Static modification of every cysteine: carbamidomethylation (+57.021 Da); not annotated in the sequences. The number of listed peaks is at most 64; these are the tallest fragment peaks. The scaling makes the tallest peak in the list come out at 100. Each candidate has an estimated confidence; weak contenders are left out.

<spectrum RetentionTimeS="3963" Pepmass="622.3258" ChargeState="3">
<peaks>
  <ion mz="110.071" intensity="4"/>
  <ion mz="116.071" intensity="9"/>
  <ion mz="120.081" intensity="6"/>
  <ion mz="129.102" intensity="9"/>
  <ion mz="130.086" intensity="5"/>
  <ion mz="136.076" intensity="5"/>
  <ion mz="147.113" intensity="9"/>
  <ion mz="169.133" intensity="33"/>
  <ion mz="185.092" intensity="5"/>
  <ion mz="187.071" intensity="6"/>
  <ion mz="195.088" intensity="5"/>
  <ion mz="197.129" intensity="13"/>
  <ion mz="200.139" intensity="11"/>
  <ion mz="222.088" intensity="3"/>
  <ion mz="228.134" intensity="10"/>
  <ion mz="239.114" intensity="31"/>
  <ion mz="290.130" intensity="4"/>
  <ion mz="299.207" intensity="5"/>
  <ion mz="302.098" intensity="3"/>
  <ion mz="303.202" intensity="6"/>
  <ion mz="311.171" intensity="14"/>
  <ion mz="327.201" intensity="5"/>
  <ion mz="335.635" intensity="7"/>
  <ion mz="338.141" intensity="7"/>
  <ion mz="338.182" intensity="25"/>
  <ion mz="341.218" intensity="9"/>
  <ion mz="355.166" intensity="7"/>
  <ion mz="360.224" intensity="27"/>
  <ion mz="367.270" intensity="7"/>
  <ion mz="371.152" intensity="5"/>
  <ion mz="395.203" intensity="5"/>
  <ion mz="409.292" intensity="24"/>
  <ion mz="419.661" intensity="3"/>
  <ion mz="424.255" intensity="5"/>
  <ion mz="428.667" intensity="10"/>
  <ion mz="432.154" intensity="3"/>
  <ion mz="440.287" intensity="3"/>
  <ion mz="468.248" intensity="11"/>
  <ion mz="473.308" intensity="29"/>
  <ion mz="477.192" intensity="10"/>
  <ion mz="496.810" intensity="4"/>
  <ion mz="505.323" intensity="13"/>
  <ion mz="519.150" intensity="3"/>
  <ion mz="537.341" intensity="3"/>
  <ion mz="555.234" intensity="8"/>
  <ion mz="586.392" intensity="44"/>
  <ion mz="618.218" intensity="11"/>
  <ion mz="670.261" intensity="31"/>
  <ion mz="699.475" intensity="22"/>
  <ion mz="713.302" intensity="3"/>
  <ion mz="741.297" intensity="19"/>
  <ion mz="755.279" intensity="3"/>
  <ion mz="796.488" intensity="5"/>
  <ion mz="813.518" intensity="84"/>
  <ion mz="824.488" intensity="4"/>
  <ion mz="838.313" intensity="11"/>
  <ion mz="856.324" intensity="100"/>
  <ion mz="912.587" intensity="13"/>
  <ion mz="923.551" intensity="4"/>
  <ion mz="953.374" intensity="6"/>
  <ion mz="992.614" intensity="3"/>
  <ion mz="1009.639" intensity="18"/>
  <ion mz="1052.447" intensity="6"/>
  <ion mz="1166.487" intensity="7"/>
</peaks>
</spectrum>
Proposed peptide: THVGCDADPVNILLGGVK - 0.99
Modified residues: only the fixed ones; Chemical formula: C80H133N23O26S; Share of listed intensity explained: 85%; Backbone bonds with an ion: 15 of 17; Neutral mass: 1863.956 Da
Annotation:
110.071	imm(H)
129.102	y1-H2O
130.086	y1-NH3
147.113	y1
169.133	int PV-CO
187.071	int DA
197.129	int PV
200.139	int NI-CO
228.134	int NI
239.114	b2
302.098	int DAD
303.202	y3
311.171	int PVN
327.201	int VNI
335.635	b6++
338.182	b3
341.218	int NIL
360.224	y4
371.152	b7++
395.203	b4
419.661	b8-H2O++
424.255	int PVNI
428.667	b8++
432.154	int VGCD
440.287	int VNIL
473.308	y5
477.192	b9++
496.810	y10-NH3++
505.323	y10++
537.341	int PVNIL
555.234	b5
586.392	y6
670.261	b6
699.475	y7
713.302	a7
741.297	b7
796.488	y8-NH3
813.518	y8
838.313	b8-H2O
856.324	b8
912.587	y9
953.374	b9
992.614	y10-NH3
1009.639	y10
1052.447	b10
1166.487	b11

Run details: Proteolysis: trypsin. Instrument: Orbitrap Exploris 480; fragmentation: HCD.